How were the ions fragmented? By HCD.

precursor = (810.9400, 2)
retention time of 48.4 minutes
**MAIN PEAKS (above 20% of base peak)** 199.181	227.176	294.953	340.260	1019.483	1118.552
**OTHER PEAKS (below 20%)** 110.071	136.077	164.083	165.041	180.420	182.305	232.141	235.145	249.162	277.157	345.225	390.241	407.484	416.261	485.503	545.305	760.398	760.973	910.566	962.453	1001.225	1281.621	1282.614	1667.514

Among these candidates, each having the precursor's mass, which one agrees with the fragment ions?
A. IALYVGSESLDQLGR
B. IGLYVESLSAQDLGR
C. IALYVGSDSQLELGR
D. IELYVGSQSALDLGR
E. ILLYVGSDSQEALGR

It's E: ILLYVGSDSQEALGR. Matching b and y ions: 2 for A, 2 for B, 2 for C, 2 for D and 11 for E.

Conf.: fairly confident
Fragment ions: 232.141 y2, 345.225 y3, 416.261 y4, 545.305 y5, 760.398 y7, 962.453 y9, 1019.483 y10, 1118.552 y11, 1281.621 y12, 227.176 b2, 340.260 b3, 199.181 a2, 249.162 LY-28 internal, 277.157 LY internal, 390.241 LLY internal, 136.077 immonium Y, 1282.614 y12 iso1